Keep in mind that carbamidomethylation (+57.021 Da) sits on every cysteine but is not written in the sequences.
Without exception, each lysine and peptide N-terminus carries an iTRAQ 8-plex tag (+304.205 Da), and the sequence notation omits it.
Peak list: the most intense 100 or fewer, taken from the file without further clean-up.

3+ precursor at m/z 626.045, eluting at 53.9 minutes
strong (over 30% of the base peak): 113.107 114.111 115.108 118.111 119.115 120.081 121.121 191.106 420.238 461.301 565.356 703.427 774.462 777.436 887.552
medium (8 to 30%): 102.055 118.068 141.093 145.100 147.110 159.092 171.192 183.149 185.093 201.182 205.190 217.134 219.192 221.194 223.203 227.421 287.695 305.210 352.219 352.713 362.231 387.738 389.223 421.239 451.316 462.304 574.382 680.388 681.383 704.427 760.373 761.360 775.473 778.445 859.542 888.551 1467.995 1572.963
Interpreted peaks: y1 451.316; y3 565.356; y4 680.388; y5 777.436; y5(2+) 389.223; b1 362.231; b2 461.301; b3 574.382; b4 703.427; b5 774.462; b6 887.552; E immonium 102.055; tag ion 305.210; reporter ion 113.107; reporter ion 114.111; reporter ion 115.108; reporter ion 118.111; reporter ion 119.115; reporter ion 121.121; b2 13C 462.304; b4 13C 704.427; y5 13C 778.445; b6 13C 888.551
Call: GVIEALLVPDGGK
Confidence in the match: high
Other candidates: none found
Modified residues: only the fixed ones; Calculated mass: 1875.1291 Da; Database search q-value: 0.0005; Precursor neutral mass: 1875.113 Da; Termini: one end was not made by the enzyme

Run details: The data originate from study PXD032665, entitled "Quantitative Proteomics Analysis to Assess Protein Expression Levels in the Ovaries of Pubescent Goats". The sample originates from Capra hircus. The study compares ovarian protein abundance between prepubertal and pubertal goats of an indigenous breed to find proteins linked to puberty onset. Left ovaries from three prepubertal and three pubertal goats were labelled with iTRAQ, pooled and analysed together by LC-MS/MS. Sample details: strain: Anhui white goat; material: ovary; itraq mix: prepubertal and pubertal ovaries. Proteolysis was carried out with trypsin. The experiment used Q Exactive HF as its mass spectrometer.